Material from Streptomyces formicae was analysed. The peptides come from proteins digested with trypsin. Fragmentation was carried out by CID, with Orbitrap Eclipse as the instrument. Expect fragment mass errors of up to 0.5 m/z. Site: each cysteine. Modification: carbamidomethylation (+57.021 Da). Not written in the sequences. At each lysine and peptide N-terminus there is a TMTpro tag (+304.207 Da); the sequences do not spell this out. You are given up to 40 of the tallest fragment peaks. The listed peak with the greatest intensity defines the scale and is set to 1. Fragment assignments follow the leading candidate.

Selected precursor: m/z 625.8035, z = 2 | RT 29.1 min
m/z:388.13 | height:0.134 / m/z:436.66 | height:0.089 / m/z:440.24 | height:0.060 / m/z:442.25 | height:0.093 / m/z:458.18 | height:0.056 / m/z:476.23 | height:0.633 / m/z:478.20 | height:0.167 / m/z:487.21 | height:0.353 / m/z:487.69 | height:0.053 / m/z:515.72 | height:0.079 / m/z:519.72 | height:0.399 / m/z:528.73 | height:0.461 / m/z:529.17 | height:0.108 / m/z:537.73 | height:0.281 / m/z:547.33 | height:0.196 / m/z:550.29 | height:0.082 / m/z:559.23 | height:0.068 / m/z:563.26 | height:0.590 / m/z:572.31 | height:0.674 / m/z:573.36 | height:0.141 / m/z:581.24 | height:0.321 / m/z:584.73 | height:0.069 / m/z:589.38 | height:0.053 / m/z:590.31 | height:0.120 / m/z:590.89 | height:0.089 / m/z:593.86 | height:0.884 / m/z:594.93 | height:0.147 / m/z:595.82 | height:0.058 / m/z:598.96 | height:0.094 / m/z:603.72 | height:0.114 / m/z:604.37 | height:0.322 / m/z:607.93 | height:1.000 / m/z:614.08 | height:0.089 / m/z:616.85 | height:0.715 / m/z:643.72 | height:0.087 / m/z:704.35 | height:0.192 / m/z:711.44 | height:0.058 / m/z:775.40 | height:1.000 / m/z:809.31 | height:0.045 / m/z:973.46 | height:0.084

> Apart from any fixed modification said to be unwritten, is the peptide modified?
Yes - oxidation on M2.

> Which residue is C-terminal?
Alanine, A.

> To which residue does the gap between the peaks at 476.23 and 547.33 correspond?
For a gap of 71.10, the match is alanine (A), with residue mass 71.04.

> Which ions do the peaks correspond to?
b1 442.25, y5-H2O 458.18, y5 476.23, b6++ 487.21, b7++ 537.73, y6 547.33, b2 589.38, precursor-H2O++ 616.85, b3 704.35, b4 775.40, y8 809.31, b6 973.46

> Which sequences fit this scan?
{"HM[Oxidation]DAPTTSA": 0.99}

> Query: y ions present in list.
y5, y6 and y8.